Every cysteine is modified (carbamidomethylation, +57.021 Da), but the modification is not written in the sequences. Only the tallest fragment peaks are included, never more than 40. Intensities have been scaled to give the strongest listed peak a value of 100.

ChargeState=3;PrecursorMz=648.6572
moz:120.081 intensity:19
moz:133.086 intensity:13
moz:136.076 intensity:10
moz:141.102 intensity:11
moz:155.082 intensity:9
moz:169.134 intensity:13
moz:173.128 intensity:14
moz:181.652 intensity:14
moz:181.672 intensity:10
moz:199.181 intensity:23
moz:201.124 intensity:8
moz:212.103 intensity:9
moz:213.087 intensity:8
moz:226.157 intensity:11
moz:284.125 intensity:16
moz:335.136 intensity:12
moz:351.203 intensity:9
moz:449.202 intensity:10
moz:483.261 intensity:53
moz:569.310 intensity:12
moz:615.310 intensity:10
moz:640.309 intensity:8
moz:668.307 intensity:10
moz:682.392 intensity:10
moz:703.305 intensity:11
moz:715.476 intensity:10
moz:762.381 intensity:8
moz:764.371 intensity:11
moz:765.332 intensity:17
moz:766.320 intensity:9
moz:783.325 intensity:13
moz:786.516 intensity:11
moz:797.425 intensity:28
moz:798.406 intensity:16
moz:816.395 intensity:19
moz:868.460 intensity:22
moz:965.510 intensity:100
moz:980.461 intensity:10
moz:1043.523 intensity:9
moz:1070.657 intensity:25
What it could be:
* SGW(kyn)YGIDPVPADLFAFGK - 0.85
* another sequence or form - 0.15
Modifications: oxidation to kynurenine on W3 | Formula: C93H130N20O26 | Precursor error: +1.7 ppm | Matched intensity: 55% | Backbone bonds with an ion: 9 of 17 | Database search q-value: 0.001 | Taxon: Mycobacterium tuberculosis | Precursor neutral mass: 1942.950 Da | Order not fixed by the main ion series: S1-W3, Y4-I6, P8-V9, F14-A15, F16-K18
Annotated peaks: 120.081 Imm-F, 136.076 Imm-Y, 213.087 int(DP), 284.125 int(PAD), 335.136 b3+, 351.203 y3+, 449.202 int(YGID), 483.261 y9++, 569.310 y5+, 640.309 a6+, 668.307 b6+, 682.392 y6+, 765.332 b7-H2O+, 783.325 b7+, 797.425 y7+, 868.460 y8+, 965.510 y9+

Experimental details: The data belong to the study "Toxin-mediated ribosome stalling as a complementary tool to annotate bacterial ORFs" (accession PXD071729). Organism(s): Mycobacterium tuberculosis H37Rv. Protease for the digest: trypsin. Spectrometer: Orbitrap Eclipse.